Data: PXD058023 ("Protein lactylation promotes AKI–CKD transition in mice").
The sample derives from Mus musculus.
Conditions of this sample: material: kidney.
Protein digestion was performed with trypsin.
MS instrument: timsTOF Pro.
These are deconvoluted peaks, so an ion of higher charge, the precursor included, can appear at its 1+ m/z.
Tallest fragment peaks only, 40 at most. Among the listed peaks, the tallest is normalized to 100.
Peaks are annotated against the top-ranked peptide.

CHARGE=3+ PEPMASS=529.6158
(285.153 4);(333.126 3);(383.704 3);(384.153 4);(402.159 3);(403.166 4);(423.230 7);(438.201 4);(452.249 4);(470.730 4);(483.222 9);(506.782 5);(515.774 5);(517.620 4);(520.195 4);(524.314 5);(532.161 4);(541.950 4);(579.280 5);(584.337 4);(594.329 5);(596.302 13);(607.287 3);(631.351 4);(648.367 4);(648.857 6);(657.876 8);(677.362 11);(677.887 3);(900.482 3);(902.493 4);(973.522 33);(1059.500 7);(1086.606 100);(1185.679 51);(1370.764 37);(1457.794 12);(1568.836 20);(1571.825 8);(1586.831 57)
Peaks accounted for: 384.153 b4-H2O; 402.159 b4; 423.230 y3; 483.222 b5-H2O; 584.337 y9-H2O 2+; 596.302 b6-H2O; 648.367 y10-H2O 2+; 648.857 y10-NH3 2+; 677.362 y11-NH3 2+; 902.493 y6; 973.522 y7; 1086.606 y8; 1185.679 y9; 1370.764 y11; 1457.794 y12; 1586.831 prec
Rank 1: ESGQVLAK(+86.04)QHTFR
Confidence in the match: strong, 85%
Not ruled out: other (very weak, 15%)
PTMs: hydroxyisobutyrylation on K8 | Formula: C69H111N21O22 | Calculated mass: 1585.8213 Da | Error: +2.7 ppm | Explained intensity: 74% | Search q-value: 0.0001 | Species: Mus musculus